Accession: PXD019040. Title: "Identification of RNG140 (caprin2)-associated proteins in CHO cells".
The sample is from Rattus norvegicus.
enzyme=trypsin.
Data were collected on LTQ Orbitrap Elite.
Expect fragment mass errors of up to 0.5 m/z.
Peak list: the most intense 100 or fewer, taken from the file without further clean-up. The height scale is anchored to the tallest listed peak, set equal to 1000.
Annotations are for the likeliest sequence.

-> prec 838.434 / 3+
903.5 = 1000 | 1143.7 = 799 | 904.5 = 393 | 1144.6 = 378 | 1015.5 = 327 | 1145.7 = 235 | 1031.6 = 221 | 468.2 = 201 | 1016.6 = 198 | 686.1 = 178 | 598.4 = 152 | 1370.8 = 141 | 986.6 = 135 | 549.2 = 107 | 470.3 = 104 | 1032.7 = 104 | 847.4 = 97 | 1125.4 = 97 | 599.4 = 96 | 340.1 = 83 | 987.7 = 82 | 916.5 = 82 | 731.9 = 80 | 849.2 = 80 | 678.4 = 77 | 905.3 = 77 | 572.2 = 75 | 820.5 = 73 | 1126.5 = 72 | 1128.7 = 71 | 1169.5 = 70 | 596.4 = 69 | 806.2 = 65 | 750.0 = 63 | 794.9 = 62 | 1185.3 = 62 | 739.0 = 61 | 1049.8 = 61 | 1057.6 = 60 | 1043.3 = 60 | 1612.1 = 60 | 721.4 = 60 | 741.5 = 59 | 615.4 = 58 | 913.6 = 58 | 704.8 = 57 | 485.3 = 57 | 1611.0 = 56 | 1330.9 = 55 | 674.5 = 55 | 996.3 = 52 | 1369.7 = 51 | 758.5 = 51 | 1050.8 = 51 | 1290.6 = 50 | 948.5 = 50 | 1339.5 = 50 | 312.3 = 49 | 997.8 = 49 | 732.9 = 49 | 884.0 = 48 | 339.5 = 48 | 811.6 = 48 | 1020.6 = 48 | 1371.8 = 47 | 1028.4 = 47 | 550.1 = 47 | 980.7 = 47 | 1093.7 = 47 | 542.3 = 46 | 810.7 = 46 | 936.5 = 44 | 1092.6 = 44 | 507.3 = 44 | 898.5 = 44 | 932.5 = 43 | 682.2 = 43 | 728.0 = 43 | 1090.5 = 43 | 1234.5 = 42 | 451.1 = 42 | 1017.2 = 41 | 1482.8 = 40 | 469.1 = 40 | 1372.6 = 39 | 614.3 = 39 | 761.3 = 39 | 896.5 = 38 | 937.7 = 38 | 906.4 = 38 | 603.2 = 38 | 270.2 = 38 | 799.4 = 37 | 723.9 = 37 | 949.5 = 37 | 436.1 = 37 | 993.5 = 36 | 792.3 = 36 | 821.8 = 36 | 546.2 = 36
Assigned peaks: y4+ at 549.2, y5+ +E at 678.4, y5++ at 340.1, y7+ +PQ at 903.5, y8+ +Q at 1031.6, y9+ +I at 1144.6, y11+ +PE at 1370.8, y11++ at 686.1, y12++ +Q at 750.0, b6+ at 674.5, b8+ +EL at 916.5, b9+ +V at 1015.5, b10+ +Q at 1143.7, b12+ +PE at 1369.7, b13+ +I at 1482.8, y14-NH3++ or y14-H2O++ at 847.4, y4+ M+1 at 550.1, y7+ M+1 at 904.5, b9+ M+1 at 1016.6, y8+ M+1 at 1032.7, y9+ M+1 at 1145.7, y11+ M+1 at 1371.8
Match: ESESLKELVQPEIQPQEFLNR - very high, 99%
Modifications: none
Theoretical neutral mass: 2512.2809 Da
Share of listed intensity explained: 51%
Backbone bonds with an ion: 9 of 20
Source protein: Caprin family member 2 (Caprin2, A0ABK0M449)
Measured neutral mass: 2512.280 Da
Residues the ladder does not order: E1-K6, E7-L8, P11-E12, P15-Q16, F18-R21